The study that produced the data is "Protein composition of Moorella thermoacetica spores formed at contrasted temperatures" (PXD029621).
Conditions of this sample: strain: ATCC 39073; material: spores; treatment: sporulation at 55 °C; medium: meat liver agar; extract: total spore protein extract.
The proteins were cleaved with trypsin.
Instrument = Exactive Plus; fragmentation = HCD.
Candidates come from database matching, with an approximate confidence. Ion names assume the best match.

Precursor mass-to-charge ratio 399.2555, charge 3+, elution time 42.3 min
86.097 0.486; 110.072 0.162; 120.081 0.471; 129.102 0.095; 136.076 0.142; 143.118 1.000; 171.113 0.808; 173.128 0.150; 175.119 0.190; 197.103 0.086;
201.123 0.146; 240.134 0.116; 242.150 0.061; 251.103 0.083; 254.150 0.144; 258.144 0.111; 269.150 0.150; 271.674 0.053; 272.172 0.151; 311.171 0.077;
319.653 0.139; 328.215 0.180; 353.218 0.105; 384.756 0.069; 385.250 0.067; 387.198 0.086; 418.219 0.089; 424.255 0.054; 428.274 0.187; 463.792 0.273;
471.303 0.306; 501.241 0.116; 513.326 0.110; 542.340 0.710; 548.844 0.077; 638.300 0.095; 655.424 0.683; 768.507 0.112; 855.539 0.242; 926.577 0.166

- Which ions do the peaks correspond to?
  y1 +R 175.119 | y2 +P 272.172 | y4 +AK 471.303 | y5 +A 542.340 | y5^2+ 271.674 | y6 +L 655.424 | y6^2+ 328.215 | y7 +I 768.507 | y7^2+ 384.756 | y8 +S 855.539 | y8^2+ 428.274 | y9 +A 926.577 | y9^2+ 463.792 | y10^2+ +V 513.326 | y11^2+ +A 548.844 | b2 +VA 171.113 | a2 143.118 | internal SI-CO 173.128 | internal SI 201.123 | internal VAS-H2O 240.134 | internal AVA 242.150 | internal VAS 258.144 | imm L/I 86.097

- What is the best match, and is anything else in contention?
  VAVASILAAKPR
Estimated confidence: 99%

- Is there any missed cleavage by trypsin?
  Count: 0.

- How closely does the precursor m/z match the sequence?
  Referenced to the computed m/z of 399.2556, the error is -0.1 ppm.

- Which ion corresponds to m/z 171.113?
  Peak m/z 171.113 -> b2: the first 2 residues (VA), charge 1+.